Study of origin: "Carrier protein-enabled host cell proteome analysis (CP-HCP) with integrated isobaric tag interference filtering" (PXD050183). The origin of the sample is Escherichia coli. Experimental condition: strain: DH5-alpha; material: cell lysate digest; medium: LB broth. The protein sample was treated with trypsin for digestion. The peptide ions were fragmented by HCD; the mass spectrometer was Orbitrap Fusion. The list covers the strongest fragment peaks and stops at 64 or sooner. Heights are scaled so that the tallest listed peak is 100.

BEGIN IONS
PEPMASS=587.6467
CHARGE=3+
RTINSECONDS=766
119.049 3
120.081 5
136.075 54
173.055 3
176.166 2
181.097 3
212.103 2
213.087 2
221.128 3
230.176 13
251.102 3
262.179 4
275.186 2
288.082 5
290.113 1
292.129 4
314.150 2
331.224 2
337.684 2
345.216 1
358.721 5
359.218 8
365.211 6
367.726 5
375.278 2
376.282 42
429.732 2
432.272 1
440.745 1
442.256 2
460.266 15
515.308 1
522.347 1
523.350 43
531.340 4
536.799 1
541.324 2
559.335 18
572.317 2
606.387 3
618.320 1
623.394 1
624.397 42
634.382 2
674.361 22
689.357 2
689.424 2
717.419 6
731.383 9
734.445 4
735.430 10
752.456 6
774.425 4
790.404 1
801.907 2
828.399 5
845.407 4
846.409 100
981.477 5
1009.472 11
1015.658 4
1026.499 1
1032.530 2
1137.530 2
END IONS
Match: [+229.1629]-ETVDGDYQTFK[+229.1629]
How sure: almost certain
Mods: a TMT 6/10/11-plex tag on the N-terminus and a TMT 6/10/11-plex tag on K11 | Theoretical neutral mass: 1759.9034 Da | Share of listed intensity explained: 80% | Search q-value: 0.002 | Organism: Escherichia coli | Cleavage: one end was not made by the enzyme
Explained peaks: 376.28 is y1, 523.35 is y2, 262.18 is y2^2, 624.40 is y3, 752.46 is y4, 359.22 is b1, 460.27 is b2, 559.34 is b3, 674.36 is b4, 731.38 is b5, 846.41 is b6, 1009.47 is b7, 1137.53 is b8, 606.39 is y3-H2O, 734.45 is y4-H2O, 735.43 is y4-NH3, 367.73 is y4-H2O^2, 442.26 is b2-H2O, 541.32 is b3-H2O, 828.40 is b6-H2O, 331.22 is a1, 432.27 is a2, 531.34 is a3, 981.48 is a7, 173.06 is internal DG, 120.08 is immonium F, 136.08 is immonium Y